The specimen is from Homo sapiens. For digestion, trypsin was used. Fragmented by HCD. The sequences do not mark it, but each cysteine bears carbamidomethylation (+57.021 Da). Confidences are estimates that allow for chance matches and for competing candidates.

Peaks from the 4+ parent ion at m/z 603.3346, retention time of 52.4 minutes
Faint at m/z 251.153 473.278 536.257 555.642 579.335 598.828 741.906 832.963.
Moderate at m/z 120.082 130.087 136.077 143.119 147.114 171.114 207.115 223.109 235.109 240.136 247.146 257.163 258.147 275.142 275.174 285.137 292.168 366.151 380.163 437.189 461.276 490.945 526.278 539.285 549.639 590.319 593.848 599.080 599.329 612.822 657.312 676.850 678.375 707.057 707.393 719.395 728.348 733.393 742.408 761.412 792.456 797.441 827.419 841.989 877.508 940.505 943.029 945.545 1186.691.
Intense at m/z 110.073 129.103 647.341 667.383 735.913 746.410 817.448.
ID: KYSFMAVIHFAGLKAVGESVQK
Est. probability: 99%
Mods: none
Molecular formula: C112H176N28O29S
Theoretical neutral mass: 2409.2879 Da
Mass error: +8.9 ppm
Share of listed intensity explained: 91%
Source protein: UDP-glucose 4-epimerase (GALE, Q14376)
Observed mass: 2409.309 Da
Fragment matches: 129.103 y1-H2O; 647.341 y6; 735.913 y14(2+); 817.448 y8; 746.410 y7; 110.073 imm(H); 667.383 y13(2+); 827.419 b7; 877.508 y17(2+); 792.456 y15(2+); 676.850 b12(2+); 539.285 b9(2+); 599.329 precursor-NH3(4+) iso1; 940.505 b8; 207.115 SF-CO internal; 707.393 y20(3+) iso1; 258.147 y2-NH3; 490.945 y14(3+); 136.077 imm(Y); 461.276 y4; 728.348 b6; 943.029 y18(2+); 143.119 AV-CO internal; 733.393 b13(2+); 120.082 imm(F); 147.114 y1; 275.174 y2; 841.989 y16(2+); 593.848 y12(2+); 599.080 precursor-NH3(4+); 235.109 SF internal; 257.163 y2-H2O; 707.057 y20(3+); 437.189 SFMA internal; 130.087 y1-NH3; 285.137 HF internal; 292.168 b2; 366.151 SFM internal; 590.319 y5; 945.545 y9; 1186.691 y12; 171.114 AV internal; 761.412 y21(3+); 797.441 b14(2+); 612.822 b10(2+); 657.312 b5; 275.142 b2-NH3; 251.153 IH internal; 473.278 y9(2+); 598.828 precursor-H2O(4+); 832.963 b15(2+); 555.642 b15(3+)